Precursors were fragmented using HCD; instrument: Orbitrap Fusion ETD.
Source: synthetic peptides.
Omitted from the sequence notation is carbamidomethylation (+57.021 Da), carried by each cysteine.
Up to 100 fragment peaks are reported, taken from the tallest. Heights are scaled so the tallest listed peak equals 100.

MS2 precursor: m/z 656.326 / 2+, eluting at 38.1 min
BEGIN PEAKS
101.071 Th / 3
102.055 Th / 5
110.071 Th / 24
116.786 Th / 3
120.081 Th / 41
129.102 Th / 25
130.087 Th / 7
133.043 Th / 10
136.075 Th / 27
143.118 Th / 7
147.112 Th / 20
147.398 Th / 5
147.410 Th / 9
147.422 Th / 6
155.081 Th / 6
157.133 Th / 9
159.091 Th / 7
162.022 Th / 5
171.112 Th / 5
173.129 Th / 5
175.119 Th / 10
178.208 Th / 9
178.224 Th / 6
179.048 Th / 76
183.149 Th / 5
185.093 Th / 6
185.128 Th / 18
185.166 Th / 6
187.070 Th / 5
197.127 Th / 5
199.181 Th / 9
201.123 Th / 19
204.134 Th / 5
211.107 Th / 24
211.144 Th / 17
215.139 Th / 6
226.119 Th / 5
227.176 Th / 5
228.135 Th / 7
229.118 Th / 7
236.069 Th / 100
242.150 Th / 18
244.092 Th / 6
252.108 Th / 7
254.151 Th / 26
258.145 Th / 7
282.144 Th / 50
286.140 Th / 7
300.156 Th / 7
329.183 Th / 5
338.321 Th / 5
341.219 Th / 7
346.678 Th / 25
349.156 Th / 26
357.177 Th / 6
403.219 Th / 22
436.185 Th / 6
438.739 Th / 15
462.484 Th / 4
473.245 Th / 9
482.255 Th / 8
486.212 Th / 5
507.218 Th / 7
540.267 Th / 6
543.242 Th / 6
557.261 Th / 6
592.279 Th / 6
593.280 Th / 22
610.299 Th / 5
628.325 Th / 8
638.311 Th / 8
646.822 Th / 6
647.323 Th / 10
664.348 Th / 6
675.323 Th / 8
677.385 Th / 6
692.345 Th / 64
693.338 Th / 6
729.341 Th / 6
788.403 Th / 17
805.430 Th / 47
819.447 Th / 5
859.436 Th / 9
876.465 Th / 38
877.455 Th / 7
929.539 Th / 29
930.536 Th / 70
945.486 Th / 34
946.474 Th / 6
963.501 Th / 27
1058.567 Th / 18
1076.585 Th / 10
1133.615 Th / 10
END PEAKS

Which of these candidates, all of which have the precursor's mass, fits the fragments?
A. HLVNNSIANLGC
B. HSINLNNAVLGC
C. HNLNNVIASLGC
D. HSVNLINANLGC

C - HNLNNVIASLGC.

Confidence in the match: 99%
Fragment annotation: y1 +C at 179.048, y2 +G at 236.069, y3 +L at 349.156, y4 +S at 436.185, y5 +A at 507.218, b2 +HN at 252.108, b5 +LNN at 593.280, b6 +V at 692.345, b6++ at 346.678, b7 +I at 805.430, b7++ at 403.219, b8 +A at 876.465, b8++ at 438.739, b9 +S at 963.501, b9++ at 482.255, b10 +L at 1076.585, b11 +G at 1133.615, b6-NH3 at 675.323, b7-NH3 at 788.403, b8-NH3 at 859.436, b9-H2O at 945.486, b9-NH3 at 946.474, b9-H2O++ at 473.245, b10-H2O at 1058.567, a6 at 664.348, precursor-H2O++ at 647.323, int LG-CO at 143.118, int IA-CO at 157.133, int LG at 171.112, int SL-CO at 173.129, int IA at 185.128, int SL at 201.123, int NL at 228.135, int SLG at 258.145, int ASLG at 329.183, imm. H at 110.071, imm. C(cam) at 133.043, b6 isotope at 693.338, b8 isotope at 877.455